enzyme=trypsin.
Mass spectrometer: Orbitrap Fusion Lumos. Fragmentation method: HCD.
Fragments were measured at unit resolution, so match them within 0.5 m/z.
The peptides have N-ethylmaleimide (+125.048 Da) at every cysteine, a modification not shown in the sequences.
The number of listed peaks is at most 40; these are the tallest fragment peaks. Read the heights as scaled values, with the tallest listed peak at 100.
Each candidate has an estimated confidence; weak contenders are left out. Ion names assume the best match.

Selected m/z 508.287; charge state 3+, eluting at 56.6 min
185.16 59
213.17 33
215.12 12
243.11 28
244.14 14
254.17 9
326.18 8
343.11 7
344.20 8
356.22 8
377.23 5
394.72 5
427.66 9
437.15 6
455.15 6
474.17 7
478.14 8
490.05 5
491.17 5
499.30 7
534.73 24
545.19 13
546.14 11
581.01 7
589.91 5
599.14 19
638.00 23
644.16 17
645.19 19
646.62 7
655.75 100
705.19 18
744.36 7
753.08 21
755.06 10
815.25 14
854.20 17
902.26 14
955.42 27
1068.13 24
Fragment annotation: y5 = 581.01, y6 +G = 638.00, y7 +D = 753.08, y8 +T = 854.20, y8++ = 427.66, y9 +T = 955.42, y9++ = 478.14, y10 +I = 1068.13, y10++ = 534.73, y11++ +E = 599.14, y12++ +L = 655.75, y13++ +V = 705.19, b2 +LV = 213.17, b3 +L = 326.18, b4 +E = 455.15, y12-H2O++ = 646.62, b4-H2O = 437.15, a2 = 185.16
Likeliest peptide: LVLEITTDGSIHPK (confidence 99%)
PTMs: none | Molecular formula: C68H115N17O22 | Bonds covered: 9 of 13 | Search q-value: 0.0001 | Observed mass: 1521.839 Da | Residues the ladder does not order: S10-K14